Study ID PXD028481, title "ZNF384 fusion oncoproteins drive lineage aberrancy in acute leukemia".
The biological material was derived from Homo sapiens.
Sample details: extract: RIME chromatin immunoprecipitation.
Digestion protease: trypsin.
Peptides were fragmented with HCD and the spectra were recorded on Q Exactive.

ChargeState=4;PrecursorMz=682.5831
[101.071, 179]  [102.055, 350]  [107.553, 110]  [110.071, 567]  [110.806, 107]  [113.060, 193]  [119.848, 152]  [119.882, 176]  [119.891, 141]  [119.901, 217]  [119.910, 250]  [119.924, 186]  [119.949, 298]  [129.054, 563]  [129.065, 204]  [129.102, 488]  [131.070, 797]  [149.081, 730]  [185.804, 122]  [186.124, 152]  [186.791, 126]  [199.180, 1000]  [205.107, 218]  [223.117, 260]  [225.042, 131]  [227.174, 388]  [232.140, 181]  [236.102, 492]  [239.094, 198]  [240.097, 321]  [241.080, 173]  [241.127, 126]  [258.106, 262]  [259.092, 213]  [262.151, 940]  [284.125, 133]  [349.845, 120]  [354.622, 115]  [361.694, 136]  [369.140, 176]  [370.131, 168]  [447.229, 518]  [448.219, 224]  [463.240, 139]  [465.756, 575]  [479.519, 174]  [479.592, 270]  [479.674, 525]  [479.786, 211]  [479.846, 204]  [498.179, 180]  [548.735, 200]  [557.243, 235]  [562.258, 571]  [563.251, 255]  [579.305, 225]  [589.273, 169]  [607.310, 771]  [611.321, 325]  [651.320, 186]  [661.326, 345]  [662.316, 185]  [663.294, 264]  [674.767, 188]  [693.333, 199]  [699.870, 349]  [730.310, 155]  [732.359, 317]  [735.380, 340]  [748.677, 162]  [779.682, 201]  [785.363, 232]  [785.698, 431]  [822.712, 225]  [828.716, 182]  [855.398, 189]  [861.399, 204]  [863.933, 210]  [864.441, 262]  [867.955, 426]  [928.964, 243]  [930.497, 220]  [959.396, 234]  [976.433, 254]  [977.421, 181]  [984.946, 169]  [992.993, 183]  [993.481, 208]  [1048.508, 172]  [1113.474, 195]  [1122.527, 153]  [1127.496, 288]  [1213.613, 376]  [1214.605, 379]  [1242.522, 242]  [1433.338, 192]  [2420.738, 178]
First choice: ILEQEEEEEQAGKPGEPSKKEEGR as its M+1 isotope (confidence 80%) or ILEQEEEEEQ(+0.98)AGKPGEPSKKEEGR (confidence 5%) or something else (confidence 15%)
A deamidated peptide is hard to tell from a heavier isotope of the unmodified one.
Measured neutral mass: 2726.303 Da (M+1 peak)
Matched peaks (best match):
232.14 → y2
930.50 → y8
465.76 → y8++
1213.61 → y11
607.31 → y11++
699.87 → y13++
735.38 → y14++
863.93 → y16++
992.99 → y18++
662.32 → y18+++
227.17 → b2
1048.51 → y19-H2O++
199.18 → a2
101.07 → imm Q
102.06 → imm E
864.44 → y16++ isotope